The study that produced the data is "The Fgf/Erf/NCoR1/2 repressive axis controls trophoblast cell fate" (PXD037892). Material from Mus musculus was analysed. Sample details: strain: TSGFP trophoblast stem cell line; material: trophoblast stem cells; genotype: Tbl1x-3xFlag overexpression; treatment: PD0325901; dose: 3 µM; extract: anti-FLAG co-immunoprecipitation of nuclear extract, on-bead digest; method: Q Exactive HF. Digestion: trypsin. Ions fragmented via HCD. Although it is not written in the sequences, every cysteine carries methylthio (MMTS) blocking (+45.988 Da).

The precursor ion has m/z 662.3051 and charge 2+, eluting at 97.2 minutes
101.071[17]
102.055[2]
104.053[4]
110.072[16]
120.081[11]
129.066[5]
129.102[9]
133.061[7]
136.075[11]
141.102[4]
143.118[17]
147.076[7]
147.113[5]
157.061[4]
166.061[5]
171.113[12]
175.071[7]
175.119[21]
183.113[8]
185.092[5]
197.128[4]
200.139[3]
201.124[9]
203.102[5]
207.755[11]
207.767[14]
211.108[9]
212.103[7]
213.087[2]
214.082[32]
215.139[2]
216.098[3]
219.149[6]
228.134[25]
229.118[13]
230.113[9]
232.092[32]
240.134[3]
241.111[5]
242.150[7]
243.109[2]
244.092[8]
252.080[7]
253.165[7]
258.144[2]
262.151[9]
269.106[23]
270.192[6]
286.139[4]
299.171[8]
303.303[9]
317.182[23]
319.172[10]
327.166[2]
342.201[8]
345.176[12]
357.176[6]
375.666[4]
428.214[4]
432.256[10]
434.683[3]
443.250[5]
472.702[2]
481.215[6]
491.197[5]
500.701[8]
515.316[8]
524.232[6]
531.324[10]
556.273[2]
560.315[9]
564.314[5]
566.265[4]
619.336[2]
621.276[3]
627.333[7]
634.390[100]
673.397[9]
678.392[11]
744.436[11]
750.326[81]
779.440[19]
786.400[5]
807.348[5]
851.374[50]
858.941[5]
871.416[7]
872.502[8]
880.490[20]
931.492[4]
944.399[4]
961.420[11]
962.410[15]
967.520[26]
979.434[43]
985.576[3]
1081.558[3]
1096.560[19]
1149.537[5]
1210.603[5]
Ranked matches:
1. SSGLQTPECLSR (prob. 99%)
Theoretical neutral mass: 1322.5959 Da
Error: -0.2 ppm
Matched intensity: 37%
Protein's organism: Mus musculus
Neutral mass: 1322.596 Da
Stretches of unproven order: P7-E8, C9-L10
Interpreted peaks:
y6 750.33
y7 851.37
y8 979.43
b3 232.09
b3-H2O 214.08
a4 317.18
y1 175.12
imm Q 101.07
y8-NH3 962.41
b4 345.18
y8-H2O 961.42
y2 262.15
int. GLQ 299.17
b2 175.07
a2 147.08
y4 524.23
y8-H2O++ 481.22
y10 1149.54
b2-H2O 157.06
y6++ 375.67
y10-H2O++ 566.27
int. SGL-H2O 240.13
imm E 102.06
b4-H2O 327.17
int. SGL 258.14
b6-H2O 556.27
Probable second peptide in the scan: MHTTFEHDIQALGTQVR/3 at m/z 662.00, with b2 269.11, y5 560.32, y6 673.40, y7 744.44, y9 985.58